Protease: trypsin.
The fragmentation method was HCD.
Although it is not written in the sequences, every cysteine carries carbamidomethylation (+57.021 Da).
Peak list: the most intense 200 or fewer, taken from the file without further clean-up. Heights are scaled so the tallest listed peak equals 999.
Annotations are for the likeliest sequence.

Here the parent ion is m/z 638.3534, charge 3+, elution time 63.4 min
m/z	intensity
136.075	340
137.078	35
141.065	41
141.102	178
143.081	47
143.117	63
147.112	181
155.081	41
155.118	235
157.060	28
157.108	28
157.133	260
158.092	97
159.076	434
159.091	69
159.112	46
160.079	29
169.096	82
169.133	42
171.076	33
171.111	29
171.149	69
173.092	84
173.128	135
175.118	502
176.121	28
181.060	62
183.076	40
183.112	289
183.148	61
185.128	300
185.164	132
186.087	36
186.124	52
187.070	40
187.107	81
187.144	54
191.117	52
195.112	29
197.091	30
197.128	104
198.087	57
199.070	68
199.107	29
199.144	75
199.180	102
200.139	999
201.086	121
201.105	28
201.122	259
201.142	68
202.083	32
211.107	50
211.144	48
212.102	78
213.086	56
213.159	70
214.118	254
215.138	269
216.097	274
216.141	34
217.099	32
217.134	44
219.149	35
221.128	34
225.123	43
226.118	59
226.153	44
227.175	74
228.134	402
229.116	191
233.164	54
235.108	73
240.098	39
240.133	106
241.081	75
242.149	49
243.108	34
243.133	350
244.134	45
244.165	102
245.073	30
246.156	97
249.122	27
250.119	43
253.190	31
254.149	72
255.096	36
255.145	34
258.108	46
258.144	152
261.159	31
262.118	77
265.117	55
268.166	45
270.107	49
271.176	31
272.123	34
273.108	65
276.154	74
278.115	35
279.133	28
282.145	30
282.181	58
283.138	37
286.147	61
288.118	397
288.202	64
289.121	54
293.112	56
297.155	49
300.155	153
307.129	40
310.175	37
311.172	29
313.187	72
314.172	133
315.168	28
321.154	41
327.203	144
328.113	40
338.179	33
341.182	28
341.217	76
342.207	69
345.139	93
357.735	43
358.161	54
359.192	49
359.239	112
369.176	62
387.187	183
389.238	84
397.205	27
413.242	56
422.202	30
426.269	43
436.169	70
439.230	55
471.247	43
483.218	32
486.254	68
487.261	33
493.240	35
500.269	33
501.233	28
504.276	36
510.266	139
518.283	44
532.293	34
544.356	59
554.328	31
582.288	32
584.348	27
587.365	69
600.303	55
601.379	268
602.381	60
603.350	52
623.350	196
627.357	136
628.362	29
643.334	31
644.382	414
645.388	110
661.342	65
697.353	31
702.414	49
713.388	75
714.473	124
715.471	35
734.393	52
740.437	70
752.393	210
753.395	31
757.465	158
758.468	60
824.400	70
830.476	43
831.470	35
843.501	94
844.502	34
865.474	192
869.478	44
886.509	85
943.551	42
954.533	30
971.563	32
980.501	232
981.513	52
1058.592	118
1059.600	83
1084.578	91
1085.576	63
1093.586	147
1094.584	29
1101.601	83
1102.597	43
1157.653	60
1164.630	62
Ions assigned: 141.065 [b2-H2O], 157.108 [y1-H2O], 158.092 [y1-NH3], 159.076 [b2], 160.079 [b2 iso1], 175.118 [y1], 176.121 [y1 iso1], 228.134 [internal LGG], 246.156 [y2], 270.107 [b3-H2O], 282.145 [internal AEV-H2O], 288.118 [b3], 289.121 [b3 iso1], 297.155 [internal VSQ-H2O], 300.155 [internal AEV], 313.187 [internal VVN], 315.168 [internal VSQ], 327.203 [internal VNI], 345.139 [internal SQE], 359.192 [a4], 359.239 [y3], 369.176 [b4-H2O], 387.187 [b4], 426.269 [internal VVNI], 486.254 [b5], 487.261 [b5 iso1], 582.288 [b6-H2O], 587.365 [y5], 600.303 [b6], 627.357 [y6-NH3], 628.362 [y6-NH3 iso1], 644.382 [y6], 645.388 [y6 iso1], 713.388 [b7], 740.437 [y7-NH3], 757.465 [y7], 758.468 [y7 iso1], 869.478 [y8-NH3], 886.509 [y8], 1084.578 [y10-NH3], 1085.576 [y10-NH3 iso1], 1101.601 [y10], 1102.597 [y10 iso1]
Rank 1: SAEVVNIVSQELGGK[+43.0058]IAR [90%]
Modified residues: carbamylation on K15 | Calculated mass: 1912.0378 Da | Mass error: +0.3 ppm | Share of listed intensity explained: 27% | Measured neutral mass: 1912.038 Da | Order not fixed by the main ion series: S1-A2, S9-Q10, G14-K15